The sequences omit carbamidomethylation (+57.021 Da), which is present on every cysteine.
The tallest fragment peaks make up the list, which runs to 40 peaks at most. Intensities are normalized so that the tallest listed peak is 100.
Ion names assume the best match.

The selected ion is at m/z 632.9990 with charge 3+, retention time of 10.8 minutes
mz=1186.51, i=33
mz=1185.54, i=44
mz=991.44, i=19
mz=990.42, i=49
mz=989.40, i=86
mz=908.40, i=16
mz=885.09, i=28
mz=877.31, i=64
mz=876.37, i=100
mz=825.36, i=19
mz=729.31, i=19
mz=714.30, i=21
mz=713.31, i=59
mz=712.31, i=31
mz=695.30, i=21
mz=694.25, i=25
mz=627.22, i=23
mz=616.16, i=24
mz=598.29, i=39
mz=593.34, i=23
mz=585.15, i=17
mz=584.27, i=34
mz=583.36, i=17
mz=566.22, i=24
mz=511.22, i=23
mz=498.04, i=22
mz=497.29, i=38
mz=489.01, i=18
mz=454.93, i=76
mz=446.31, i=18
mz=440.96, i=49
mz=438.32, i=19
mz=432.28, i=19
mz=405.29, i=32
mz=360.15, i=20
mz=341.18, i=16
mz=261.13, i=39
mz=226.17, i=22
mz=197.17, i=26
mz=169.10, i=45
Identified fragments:
m/z 261.13: y2 +NK
m/z 360.15: y3 +V
m/z 497.29: y4 +H
m/z 598.29: y5 +T
m/z 713.31: y6 +D
m/z 876.37: y7 +Y
m/z 989.40: y8 +L
m/z 1185.54: y10 +PV
m/z 885.09: y15++
m/z 226.17: b2 +KP
m/z 341.18: b3 +D
m/z 583.36: b5 +NK
m/z 712.31: b6 +E
m/z 405.29: b7++ +P
m/z 908.40: b8 +V
m/z 454.93: b8++
m/z 511.22: b9++ +L
m/z 566.22: b5-NH3
m/z 694.25: b6-H2O
m/z 627.22: p-H2O+++
m/z 714.30: y6 iso1
m/z 877.31: y7 iso1
m/z 990.42: y8 iso1
m/z 1186.51: y10 iso1
Best match: KPDNKEPVLYDTHVNK
Confidence in the match: confident
Formula: C84H133N23O27; Calculated mass: 1895.9741 Da; Protein match: Titin (TTN, Q8WZ42); Position in protein: 17084-17099; Order not shown by the fragments: N4-K5, N15-K16

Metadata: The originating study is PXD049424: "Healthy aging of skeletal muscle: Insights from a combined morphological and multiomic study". Source species: Homo sapiens. Sample conditions: material: skeletal muscle biopsy; clinical group: healthy (no neuromuscular disorder); extract: whole tissue protein lysate, tryptic digest. Cleaved with trypsin. Peptides were fragmented with HCD and the spectra were recorded on Orbitrap Fusion Lumos. Fragment tolerance: 0.5 m/z.